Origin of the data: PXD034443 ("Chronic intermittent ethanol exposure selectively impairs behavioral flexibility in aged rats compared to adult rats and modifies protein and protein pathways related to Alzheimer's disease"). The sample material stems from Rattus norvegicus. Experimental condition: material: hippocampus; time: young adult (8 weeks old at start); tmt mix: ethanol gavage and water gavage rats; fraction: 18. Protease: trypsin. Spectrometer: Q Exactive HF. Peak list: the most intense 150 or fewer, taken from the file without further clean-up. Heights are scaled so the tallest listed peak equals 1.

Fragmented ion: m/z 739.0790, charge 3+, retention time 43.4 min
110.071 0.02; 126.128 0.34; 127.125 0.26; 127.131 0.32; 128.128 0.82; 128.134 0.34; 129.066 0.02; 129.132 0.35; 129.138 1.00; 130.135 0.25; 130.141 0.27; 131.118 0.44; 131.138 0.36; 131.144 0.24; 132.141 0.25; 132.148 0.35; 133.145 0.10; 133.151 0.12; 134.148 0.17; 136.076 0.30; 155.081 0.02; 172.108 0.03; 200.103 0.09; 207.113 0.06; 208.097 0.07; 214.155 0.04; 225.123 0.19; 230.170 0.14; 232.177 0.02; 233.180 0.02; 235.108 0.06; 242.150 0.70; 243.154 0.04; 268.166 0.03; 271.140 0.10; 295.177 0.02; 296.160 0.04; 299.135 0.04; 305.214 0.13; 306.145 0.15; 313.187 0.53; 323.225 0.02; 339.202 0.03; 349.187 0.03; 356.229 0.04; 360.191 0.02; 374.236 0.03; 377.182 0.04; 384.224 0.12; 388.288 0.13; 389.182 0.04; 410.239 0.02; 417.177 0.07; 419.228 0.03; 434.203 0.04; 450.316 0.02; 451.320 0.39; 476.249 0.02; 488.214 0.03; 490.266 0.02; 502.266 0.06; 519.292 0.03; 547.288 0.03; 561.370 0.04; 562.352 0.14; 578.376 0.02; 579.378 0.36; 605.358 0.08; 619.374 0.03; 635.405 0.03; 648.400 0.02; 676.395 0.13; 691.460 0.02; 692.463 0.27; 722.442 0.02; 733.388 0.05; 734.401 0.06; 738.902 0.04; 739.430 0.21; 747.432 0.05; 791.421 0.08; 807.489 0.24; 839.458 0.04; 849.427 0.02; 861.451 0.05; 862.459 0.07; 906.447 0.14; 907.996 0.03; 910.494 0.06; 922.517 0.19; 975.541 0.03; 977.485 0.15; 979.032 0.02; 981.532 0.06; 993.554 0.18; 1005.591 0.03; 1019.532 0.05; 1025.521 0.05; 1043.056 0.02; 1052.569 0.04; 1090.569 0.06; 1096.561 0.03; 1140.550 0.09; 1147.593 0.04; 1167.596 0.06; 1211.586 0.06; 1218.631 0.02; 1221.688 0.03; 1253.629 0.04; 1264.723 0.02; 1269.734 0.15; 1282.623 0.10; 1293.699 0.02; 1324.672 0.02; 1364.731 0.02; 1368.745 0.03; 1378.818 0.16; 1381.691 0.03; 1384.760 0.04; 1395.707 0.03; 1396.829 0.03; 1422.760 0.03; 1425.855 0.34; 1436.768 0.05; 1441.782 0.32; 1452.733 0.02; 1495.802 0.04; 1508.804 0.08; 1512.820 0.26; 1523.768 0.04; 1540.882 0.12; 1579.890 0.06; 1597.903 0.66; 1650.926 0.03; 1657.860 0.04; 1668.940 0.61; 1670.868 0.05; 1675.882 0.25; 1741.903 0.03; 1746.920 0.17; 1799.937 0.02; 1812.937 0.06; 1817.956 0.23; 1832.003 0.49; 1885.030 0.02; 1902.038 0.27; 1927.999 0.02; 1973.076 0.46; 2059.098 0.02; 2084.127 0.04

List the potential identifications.
LQAAYAGDK(+304.21)ADDIQK(+304.21) [very high]

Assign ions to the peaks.
tag reporter (129.138); tag reporter (128.128); b2 (242.150); y9 (1597.903); y10 (1668.940); b3 (313.187); y11 (1832.003); y1 (451.320); y2 (579.378); tag reporter (131.138); tag reporter (132.148); tag reporter (129.132); y7 (1425.855); tag reporter (126.128); tag reporter (128.134); tag reporter (127.131); Imm-Y (136.076); y3 (692.463); tag reporter (130.141); tag reporter (127.125); tag reporter (130.135); tag reporter (132.141); y4 (807.489); tag reporter (131.144); y5 (922.517); b2-NH3 (225.123); y6 (993.554); tag reporter (134.148); int AAY (306.145); y2-NH3 (562.352); intact tag (305.214); int AGDK(+304.21) (676.395); y8 (1540.882); b4 (384.224); tag reporter (133.151); int QAA (271.140); tag reporter (133.145); int QA (200.103); int GDK(+304.21) (605.358); y9-H2O (1579.890); int AY (235.108); int AY-CO (207.113); int DK(+304.21)AD (734.401); int AAYA (377.182); y14-H2O (2084.127); y2-H2O (561.370); b3-NH3 (296.160); b12 (1523.768); a2 (214.155); b2 M+1 (243.154); int QAAY (434.203); a4 (356.229); y10-H2O (1650.926); a5 (519.292); int QA-CO (172.108); b5 (547.288); int DK(+304.21)A (619.374); y6-H2O (975.541); y11-NH3++ (907.996); y14-NH3++ (1043.056); y13-NH3++ (979.032); b3-H2O (295.177); y12-H2O (1885.030); int AG (129.066)

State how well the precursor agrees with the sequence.
The theoretical value, m/z 739.0787, yields a relative error of +0.5 ppm.